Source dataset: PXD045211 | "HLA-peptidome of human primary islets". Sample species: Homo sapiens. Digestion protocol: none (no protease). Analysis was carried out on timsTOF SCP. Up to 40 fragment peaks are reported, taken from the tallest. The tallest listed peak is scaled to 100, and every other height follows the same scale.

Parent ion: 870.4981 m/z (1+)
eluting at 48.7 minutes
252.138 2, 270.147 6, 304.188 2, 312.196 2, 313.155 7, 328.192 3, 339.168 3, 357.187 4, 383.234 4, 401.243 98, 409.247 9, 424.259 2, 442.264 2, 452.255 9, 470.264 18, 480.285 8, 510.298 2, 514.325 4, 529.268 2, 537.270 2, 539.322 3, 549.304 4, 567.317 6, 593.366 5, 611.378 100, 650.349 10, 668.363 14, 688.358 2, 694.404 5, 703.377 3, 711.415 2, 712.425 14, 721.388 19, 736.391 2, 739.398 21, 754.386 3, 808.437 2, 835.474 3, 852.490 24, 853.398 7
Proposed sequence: SATPLPTAL
Posterior probability: 99%
Lower-ranked matches: none found
Matched intensity: 89%; Bond coverage: 7 of 8; Protein match: Interferon regulatory factor 2-binding protein 2 (IRF2BP2, Q7Z5L9); Species: Homo sapiens
Annotated peaks: 252.138 = internal ATP-H2O, 270.147 = internal ATP, 304.188 = y3, 312.196 = internal TPL, 339.168 = b4-H2O, 383.234 = y4-H2O, 401.243 = y4, 409.247 = internal TPLP, 442.264 = a5, 452.255 = b5-H2O, 470.264 = b5, 480.285 = internal PLPTA, 514.325 = y5, 539.322 = a6, 549.304 = b6-H2O, 567.317 = b6, 593.366 = y6-H2O, 611.378 = y6, 650.349 = b7-H2O, 668.363 = b7, 711.415 = a8, 712.425 = y7, 721.388 = b8-H2O, 739.398 = b8, 852.490 = p-H2O